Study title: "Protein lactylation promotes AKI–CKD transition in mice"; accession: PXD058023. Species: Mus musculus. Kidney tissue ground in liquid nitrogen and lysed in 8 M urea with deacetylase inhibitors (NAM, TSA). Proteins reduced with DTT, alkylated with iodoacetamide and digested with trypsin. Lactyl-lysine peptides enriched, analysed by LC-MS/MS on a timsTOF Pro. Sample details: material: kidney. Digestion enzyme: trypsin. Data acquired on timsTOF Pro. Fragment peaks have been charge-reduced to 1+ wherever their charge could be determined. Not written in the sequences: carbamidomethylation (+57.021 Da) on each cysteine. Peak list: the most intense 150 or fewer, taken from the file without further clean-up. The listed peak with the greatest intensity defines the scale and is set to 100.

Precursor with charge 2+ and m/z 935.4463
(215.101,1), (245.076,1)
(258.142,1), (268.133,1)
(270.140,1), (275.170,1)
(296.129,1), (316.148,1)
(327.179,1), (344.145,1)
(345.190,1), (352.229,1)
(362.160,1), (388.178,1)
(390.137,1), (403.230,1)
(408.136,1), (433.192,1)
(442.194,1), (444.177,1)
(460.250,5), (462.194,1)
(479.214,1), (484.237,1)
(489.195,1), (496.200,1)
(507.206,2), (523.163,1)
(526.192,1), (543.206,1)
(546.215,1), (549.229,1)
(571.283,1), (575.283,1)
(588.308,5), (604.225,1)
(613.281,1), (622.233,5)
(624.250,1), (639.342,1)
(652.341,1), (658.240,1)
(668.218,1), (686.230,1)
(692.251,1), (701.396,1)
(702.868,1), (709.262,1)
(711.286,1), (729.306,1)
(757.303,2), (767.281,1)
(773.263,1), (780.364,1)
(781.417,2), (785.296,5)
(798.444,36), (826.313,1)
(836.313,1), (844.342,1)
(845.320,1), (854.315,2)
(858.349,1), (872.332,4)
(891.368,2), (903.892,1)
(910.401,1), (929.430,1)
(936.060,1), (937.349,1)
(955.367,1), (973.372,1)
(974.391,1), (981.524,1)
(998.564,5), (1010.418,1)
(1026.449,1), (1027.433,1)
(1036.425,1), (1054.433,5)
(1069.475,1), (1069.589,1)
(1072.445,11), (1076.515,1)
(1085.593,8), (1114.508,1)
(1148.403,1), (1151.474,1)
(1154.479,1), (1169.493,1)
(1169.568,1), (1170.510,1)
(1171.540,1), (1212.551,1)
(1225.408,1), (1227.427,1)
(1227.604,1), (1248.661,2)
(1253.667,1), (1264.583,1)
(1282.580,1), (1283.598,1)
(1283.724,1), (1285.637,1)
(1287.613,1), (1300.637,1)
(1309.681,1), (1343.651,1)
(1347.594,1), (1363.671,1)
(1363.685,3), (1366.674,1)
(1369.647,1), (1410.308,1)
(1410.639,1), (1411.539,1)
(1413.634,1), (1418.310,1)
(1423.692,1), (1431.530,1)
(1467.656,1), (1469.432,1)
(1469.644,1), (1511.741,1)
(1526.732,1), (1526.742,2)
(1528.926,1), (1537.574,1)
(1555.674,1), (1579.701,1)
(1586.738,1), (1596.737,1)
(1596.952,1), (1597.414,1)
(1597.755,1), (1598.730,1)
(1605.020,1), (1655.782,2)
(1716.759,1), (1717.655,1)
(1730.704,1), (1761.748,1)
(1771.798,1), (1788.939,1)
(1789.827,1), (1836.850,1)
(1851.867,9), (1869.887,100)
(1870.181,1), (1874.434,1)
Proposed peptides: {"VDEYDYSK[+72.0211]PIQGQQK": 0.90}
PTMs: lactylation on K8
Monoisotopic mass: 1868.8792 Da
Intensity explained: 86%
Species: Mus musculus
Fragment annotation: 215.10: b2 | 245.08: internal DE | 258.14: y2-17 | 275.17: y2 | 316.15: a3 | 344.15: b3 | 403.23: y3 | 408.14: internal DEY | 460.25: y4 | 479.21: a4 | 489.20: b4-18 | 507.21: b4 | 523.16: internal DEYD | 571.28: y5-17 | 588.31: y5 | 604.23: b5-18 | 622.23: b5 | 652.34: internal PIQGQQ | 701.40: y6 | 757.30: a6 | 767.28: b6-18 | 781.42: y7-17 | 785.30: b6 | 798.44: y7 | 854.32: b7-18 | 872.33: b7 | 981.52: y8-17 | 998.56: y8 | 1054.43: b8-18 | 1072.45: b8 | 1085.59: y9 | 1169.49: b9 | 1248.66: y10 | 1282.58: b10 | 1363.69: y11 | 1410.64: b11 | 1467.66: b12 | 1526.74: y12 | 1655.78: y13 | 1869.89: p